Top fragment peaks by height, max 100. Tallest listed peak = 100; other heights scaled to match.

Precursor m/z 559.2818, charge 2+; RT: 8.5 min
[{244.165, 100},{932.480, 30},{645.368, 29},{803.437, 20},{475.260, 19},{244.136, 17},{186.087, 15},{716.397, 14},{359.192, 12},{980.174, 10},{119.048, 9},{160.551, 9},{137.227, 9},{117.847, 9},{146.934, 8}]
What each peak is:
- b2+, 186.087
- y4+, 475.260
- y6+, 645.368
- y8+, 803.437
- y9+, 932.480
Assignment: GQESAGISVNR (0.99)
Modifications: none | Molecular formula: C44H76N16O18 | Theoretical neutral mass: 1116.5523 Da | Mass error: -3.0 ppm | Intensity explained: 36% | Protein's organism: Eubacterium maltosivorans

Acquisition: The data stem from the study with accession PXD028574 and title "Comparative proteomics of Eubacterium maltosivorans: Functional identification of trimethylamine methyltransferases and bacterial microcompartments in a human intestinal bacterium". Sample: Eubacterium maltosivorans. Digestion was done with trypsin. Instrument = Orbitrap Exploris 480; fragmentation = HCD.